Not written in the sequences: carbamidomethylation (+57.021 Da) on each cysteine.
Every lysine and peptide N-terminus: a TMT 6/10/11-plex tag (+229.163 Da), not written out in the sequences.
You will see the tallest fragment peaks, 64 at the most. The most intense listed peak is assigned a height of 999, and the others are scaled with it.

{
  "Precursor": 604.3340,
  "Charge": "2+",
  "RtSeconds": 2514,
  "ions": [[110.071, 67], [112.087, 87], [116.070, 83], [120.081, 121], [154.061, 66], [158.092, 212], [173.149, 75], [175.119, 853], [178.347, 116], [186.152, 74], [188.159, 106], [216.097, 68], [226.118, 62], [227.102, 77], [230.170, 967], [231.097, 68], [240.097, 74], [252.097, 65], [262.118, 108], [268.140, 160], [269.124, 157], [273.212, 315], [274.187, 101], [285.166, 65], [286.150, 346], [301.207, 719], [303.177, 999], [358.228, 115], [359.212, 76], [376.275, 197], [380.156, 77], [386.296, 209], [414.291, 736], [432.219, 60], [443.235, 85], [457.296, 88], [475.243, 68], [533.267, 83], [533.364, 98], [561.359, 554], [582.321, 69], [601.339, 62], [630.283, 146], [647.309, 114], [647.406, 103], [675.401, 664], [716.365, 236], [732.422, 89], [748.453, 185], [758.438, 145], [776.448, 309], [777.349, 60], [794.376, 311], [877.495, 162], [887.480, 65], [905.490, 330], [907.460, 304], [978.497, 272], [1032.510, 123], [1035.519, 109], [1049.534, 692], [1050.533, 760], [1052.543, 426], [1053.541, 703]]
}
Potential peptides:
  AIFNTEQR: 0.50
  ALFNTEQR: 0.50
The sequence fits with Ile and with Leu.
Neutral mass: 1206.653 Da
Assignments, assuming the first: 112.087 (imm R-NH3) | 120.081 (imm F) | 158.092 (y(1)-NH3) | 175.119 (y(1)) | 216.097 (internal-NT) | 230.170 (tag ion) | 231.097 (internal-TE) | 262.118 (internal-FN) | 273.212 (a(1)) | 285.166 (y(2)-H2O) | 286.150 (y(2)-NH3) | 301.207 (b(1)) | 303.177 (y(2)) | 386.296 (a(2)) | 414.291 (b(2)) | 432.219 (y(3)) | 533.267 (y(4)) | 533.364 (a(3)) | 561.359 (b(3)) | 630.283 (y(5)-NH3) | 647.309 (y(5)) | 647.406 (a(4)) | 675.401 (b(4)) | 748.453 (a(5)) | 758.438 (b(5)-H2O) | 776.448 (b(5)) | 777.349 (y(6)-NH3) | 794.376 (y(6)) | 877.495 (a(6)) | 887.480 (b(6)-H2O) | 905.490 (b(6)) | 907.460 (y(7))

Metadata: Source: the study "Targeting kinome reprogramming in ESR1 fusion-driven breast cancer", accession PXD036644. The study's record names Homo sapiens and Mus musculus. The sample: material: patient-derived xenograft tumor; clinical group: ER-positive breast cancer; fraction: 04. Protease for the digest: trypsin. Recorded with HCD fragmentation (instrument: LTQ Orbitrap).